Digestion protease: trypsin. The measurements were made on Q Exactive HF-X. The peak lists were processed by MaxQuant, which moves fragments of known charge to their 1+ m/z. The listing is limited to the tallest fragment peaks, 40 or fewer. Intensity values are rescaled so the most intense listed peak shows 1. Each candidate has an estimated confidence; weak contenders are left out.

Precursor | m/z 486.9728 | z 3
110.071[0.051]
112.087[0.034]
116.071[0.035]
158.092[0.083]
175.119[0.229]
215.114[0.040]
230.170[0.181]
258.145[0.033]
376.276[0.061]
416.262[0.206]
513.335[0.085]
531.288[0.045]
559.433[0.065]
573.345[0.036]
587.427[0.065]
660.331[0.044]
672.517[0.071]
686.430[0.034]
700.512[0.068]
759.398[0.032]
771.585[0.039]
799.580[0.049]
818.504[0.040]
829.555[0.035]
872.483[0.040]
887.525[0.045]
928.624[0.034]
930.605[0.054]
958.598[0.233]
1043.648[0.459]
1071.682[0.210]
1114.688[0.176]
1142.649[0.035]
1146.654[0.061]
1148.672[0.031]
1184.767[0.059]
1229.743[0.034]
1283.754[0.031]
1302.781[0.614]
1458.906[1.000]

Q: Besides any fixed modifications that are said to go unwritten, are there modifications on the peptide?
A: Yes, the peptide has a TMT 6/10/11-plex tag on the N-terminus and a TMT 6/10/11-plex tag on K1.

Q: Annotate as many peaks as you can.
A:
- y1, 175.119
- y4, 416.262
- y5, 531.288
- y6, 660.331
- y7, 759.398
- y8, 872.483
- b1, 587.427
- b2, 700.512
- b3, 799.580
- b4, 928.624
- b5, 1043.648
- b6, 1114.688
- y1-NH3, 158.092
- y2-NH3, 215.114
- a1, 559.433
- a2, 672.517
- a3, 771.585
- parent, 1458.906
- imm R-NH3, 112.087
- whole tag, 230.170

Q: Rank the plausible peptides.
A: [+229.1629]-K[+229.1629]LVEDALGR [99%]

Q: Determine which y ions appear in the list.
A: y1, y4, y5, y6, y7 and y8.